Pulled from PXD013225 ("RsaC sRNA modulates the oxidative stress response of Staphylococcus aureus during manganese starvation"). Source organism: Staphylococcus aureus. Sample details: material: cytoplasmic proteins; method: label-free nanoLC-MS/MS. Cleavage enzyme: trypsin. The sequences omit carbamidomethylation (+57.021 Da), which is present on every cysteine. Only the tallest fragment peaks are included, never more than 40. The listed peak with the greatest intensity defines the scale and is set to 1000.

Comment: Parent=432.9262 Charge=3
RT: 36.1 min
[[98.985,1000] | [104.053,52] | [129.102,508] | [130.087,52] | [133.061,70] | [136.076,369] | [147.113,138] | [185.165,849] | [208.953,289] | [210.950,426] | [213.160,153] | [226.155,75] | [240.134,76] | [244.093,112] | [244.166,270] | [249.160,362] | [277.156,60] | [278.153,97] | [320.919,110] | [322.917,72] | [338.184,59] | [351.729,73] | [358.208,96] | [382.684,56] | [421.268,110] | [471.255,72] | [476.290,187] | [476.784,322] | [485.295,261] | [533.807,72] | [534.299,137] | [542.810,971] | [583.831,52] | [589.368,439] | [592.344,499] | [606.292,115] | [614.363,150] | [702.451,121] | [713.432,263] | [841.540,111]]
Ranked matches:
#1 LVDQKVQKNPK	confident, 99%
Formula: C57H101N17O17; Intensity explained: 55%; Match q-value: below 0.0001; Species: Staphylococcus aureus
Ion assignments:
129.102  y1-H2O
130.087  y1-NH3
147.113  y1
185.165  a2
213.160  b2
226.155  y2-H2O
244.093  int(DQ)
244.166  y2
358.208  y3
421.268  y7²⁺
471.255  int(VDQK)
476.784  y8-NH3²⁺
485.295  y8²⁺
533.807  y9-H2O²⁺
534.299  y9-NH3²⁺
542.810  y9²⁺
583.831  y10-NH3²⁺
592.344  y10²⁺
614.363  y5
713.432  y6